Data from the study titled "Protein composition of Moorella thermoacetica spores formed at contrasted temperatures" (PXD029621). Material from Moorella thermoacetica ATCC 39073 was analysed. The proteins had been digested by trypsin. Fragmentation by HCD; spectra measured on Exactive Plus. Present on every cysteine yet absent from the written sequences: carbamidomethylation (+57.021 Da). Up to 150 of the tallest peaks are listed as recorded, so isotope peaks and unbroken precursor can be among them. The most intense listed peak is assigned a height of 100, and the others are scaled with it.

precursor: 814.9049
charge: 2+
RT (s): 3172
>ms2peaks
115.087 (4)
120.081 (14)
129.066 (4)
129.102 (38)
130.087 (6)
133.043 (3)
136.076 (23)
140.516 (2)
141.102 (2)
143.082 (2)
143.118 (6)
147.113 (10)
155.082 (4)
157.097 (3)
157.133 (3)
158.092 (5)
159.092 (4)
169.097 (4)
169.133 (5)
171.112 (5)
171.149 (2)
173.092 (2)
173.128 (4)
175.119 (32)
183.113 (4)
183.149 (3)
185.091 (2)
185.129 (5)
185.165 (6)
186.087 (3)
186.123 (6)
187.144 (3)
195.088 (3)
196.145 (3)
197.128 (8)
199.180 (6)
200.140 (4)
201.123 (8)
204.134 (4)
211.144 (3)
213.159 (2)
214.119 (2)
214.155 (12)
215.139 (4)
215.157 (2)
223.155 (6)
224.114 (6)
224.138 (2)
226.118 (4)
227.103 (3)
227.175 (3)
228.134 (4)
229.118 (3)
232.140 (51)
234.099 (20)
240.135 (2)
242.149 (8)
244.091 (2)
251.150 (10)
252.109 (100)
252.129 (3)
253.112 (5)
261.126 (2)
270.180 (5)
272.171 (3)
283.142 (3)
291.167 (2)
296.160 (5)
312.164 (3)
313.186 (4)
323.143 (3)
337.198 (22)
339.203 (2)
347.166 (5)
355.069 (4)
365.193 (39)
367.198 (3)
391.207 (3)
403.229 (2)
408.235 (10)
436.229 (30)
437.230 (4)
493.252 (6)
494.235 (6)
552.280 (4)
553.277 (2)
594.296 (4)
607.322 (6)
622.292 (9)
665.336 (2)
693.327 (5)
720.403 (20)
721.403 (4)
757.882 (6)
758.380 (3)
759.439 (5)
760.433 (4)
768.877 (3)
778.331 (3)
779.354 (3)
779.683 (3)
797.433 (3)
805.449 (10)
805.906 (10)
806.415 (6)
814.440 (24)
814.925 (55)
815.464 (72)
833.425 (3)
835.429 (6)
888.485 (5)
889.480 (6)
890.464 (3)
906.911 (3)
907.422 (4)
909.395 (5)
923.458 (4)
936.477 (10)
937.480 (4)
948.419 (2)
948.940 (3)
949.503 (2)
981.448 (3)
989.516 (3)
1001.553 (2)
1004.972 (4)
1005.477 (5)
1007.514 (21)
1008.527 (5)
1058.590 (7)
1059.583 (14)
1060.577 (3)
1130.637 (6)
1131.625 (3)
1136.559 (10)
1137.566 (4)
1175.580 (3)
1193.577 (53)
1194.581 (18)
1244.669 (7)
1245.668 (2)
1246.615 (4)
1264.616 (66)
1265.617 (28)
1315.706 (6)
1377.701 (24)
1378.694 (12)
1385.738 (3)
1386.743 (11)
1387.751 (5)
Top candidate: GGHLAGEATDILFDGR
Estimated confidence: high, 99%
Also possible: none
Modified residues: none
Formula: C70H109N21O24
Calculated monoisotopic mass: 1627.7954 Da
Mass error: -0.1 ppm
Intensity explained: 56%
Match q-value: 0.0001
Neutral mass: 1627.795 Da
Peak annotations: 120.081 [immonium F] | 129.066 [AG internal] | 155.082 [AT-H2O internal] | 157.133 [LA-CO internal] | 158.092 [y1-NH3+] | 173.092 [AT internal] | 175.119 [y1+] | 185.129 [LA internal] | 195.088 [GH internal] | 199.180 [IL-CO internal] | 201.123 [DI-CO internal] | 223.155 [HL-CO internal] | 224.114 [a3+] | 227.175 [IL internal] | 229.118 [DI internal] | 232.140 [y2+] | 234.099 [b3-H2O+] | 242.149 [LAG internal] | 251.150 [HL internal] | 252.109 [b3+] | 253.112 [b3+ isotope] | 337.198 [a4+] | 347.166 [y3+] | 365.193 [b4+] | 408.235 [a5+] | 436.229 [b5+] | 437.230 [b5+ isotope] | 493.252 [b6+] | 494.235 [y4+] | 594.296 [a7+] | 607.322 [y5+] | 622.292 [b7+] | 665.336 [a8+] | 693.327 [b8+] | 720.403 [y6+] | 721.403 [y6+ isotope] | 757.882 [y14++] | 758.380 [y14++ isotope] | 805.906 [p-H2O++] | 835.429 [y7+] | 936.477 [y8+] | 937.480 [y8+ isotope] | 1007.514 [y9+] | 1136.559 [y10+] | 1137.566 [y10+ isotope] | 1193.577 [y11+] | 1194.581 [y11+ isotope] | 1246.615 [y12-H2O+] | 1264.616 [y12+] | 1265.617 [y12+ isotope] | 1377.701 [y13+] | 1378.694 [y13+ isotope]